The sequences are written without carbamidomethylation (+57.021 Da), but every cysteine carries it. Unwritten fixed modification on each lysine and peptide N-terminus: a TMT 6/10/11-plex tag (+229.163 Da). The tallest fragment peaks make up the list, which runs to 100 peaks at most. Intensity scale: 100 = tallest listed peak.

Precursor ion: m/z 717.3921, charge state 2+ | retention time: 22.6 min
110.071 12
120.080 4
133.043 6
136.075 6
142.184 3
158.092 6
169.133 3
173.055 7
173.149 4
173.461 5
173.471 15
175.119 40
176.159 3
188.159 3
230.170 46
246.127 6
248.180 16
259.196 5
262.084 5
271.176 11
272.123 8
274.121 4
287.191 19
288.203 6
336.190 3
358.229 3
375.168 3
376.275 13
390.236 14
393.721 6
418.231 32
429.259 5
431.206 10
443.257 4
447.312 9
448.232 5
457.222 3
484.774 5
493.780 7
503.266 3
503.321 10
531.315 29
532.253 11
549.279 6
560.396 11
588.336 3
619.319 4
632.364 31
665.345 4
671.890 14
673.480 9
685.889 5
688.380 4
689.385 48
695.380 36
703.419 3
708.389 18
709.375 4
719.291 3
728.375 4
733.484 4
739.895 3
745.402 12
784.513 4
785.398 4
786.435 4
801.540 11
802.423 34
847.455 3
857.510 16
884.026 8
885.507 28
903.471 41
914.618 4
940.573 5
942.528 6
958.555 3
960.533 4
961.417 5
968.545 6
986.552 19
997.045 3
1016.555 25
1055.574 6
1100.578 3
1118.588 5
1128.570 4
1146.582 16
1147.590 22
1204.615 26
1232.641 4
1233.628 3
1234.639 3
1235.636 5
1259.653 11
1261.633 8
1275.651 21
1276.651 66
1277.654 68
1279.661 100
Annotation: 175.119 -> y1, 288.203 -> y2, 448.232 -> y3, 549.279 -> y4, 745.402 -> y6, 802.423 -> y7, 903.471 -> y8, 1016.555 -> y9, 1147.590 -> y10, 287.191 -> b1, 418.231 -> b2, 531.315 -> b3, 632.364 -> b4, 689.385 -> b5, 786.435 -> b6, 885.507 -> b7, 986.552 -> b8, 1146.582 -> b9, 158.092 -> y1-NH3, 271.176 -> y2-NH3, 431.206 -> y3-NH3, 532.253 -> y4-NH3, 728.375 -> y6-NH3, 785.398 -> y7-NH3, 968.545 -> b8-H2O, 1128.570 -> b9-H2O, 259.196 -> a1, 390.236 -> a2, 503.321 -> a3, 857.510 -> a7, 958.555 -> a8, 1118.588 -> a9, 708.389 -> precursor-H2O(2+), 246.127 -> int(CL-CO), 262.084 -> int(TC), 274.121 -> int(CL), 375.168 -> int(TCL), 133.043 -> immonium C(cam), 230.170 -> intact tag
Best candidate: GMLTGPVTCLR [99%]
Modified residues: only the fixed ones
Calculated monoisotopic mass: 1432.7733 Da
Error: -2.6 ppm
Matched intensity: 49%
Backbone bonds with an ion: 10 of 10
Order not fixed by the main ion series: none

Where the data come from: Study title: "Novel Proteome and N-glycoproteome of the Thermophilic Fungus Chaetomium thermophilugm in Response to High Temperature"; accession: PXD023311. The sample comes from Thermochaetoides thermophila. Experimental condition: strain: CGMCC 3.17990; material: mycelium; medium: CCM medium; time: 3 days growth; temperature: 30, 50 and 55 °C mixed in one TMT set; fraction: 15. The protein sample was treated with trypsin for digestion. Run on Q Exactive Plus, fragmented with HCD.